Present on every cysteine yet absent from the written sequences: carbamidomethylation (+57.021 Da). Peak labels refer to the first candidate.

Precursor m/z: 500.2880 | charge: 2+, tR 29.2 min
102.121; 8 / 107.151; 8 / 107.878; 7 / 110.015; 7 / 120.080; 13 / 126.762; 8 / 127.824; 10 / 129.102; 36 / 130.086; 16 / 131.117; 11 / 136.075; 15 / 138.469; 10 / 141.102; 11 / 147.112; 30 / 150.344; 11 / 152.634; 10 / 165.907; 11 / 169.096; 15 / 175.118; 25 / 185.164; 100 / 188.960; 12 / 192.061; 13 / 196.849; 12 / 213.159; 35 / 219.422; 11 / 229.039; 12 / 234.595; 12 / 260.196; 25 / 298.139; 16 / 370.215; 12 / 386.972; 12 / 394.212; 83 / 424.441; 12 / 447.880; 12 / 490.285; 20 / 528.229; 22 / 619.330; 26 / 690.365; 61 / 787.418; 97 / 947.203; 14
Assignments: 147.112 = y1+, 260.196 = y2+, 490.285 = y4+, 619.330 = y5+, 690.365 = y6+, 787.418 = y7+, 394.212 = y7++, 213.159 = b2+, 129.102 = y1-H2O+, 130.086 = y1-NH3+, 185.164 = a2+, 141.102 = internal PA-CO, 169.096 = internal PA, 298.139 = internal PAE, 528.229 = internal PAETE
ID: LVPAETELK - 0.99
Formula: C45H78N10O15; Precursor error: -3.4 ppm; Bond coverage: 6 of 8; Species: Flavobacterium johnsoniae; Order not fixed by the main ion series: L1-V2, T6-E7

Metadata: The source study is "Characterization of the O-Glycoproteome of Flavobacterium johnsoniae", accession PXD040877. Organism of origin: Flavobacterium johnsoniae UW101. Recorded for this sample: strain: UW101; extract: SDS-PAGE gel bands, trypsin digest. Protein cleavage by trypsin. For these measurements the instrument was Orbitrap Fusion Lumos.